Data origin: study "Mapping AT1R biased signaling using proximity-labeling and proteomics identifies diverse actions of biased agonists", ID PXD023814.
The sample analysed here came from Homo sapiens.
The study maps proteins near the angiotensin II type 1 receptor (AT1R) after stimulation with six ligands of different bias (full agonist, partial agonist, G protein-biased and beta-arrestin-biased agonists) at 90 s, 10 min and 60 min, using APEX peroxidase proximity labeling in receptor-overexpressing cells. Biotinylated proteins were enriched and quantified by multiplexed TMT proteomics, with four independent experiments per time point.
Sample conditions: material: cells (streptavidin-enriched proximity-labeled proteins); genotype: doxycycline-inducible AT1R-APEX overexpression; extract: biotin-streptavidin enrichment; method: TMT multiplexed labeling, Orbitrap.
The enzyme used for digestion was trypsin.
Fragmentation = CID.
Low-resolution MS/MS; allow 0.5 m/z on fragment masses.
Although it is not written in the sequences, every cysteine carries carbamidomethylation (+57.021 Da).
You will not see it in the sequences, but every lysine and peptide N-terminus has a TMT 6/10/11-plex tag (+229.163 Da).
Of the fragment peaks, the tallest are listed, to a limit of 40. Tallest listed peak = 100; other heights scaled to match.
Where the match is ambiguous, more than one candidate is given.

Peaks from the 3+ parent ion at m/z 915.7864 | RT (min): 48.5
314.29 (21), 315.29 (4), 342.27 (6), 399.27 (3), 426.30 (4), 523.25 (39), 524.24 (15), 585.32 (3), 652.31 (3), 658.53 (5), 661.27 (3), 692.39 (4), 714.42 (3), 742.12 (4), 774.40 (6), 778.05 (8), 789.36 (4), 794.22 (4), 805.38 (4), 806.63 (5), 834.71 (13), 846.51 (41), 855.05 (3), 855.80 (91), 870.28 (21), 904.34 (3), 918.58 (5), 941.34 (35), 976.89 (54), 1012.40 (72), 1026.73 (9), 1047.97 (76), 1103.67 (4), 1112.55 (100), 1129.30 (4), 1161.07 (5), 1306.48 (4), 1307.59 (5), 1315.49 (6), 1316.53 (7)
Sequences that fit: {"CGTLGAQPDGEPAALAAAAAAEPPFY": 0.90}
Chemical formula: C119[13C]4H186N29[15N]O39S
Matched intensity: 51%
Bond coverage: 12 of 25
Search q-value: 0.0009
Protein match: Insulin receptor substrate 4 (IRS4, O14654)
Residues: 206-231
Measured neutral mass: 2744.337 Da
Peak annotations: 426.30: y(3), 523.25: y(4), 524.24: y(4) iso1, 652.31: y(5), 661.27: b(4), 778.05: b(14)(2+), 789.36: b(6), 794.22: y(7), 834.71: b(15)(2+), 870.28: b(16)(2+), 941.34: b(18)(2+), 976.89: b(19)(2+), 1012.40: b(20)(2+), 1047.97: b(21)(2+), 1315.49: b(11)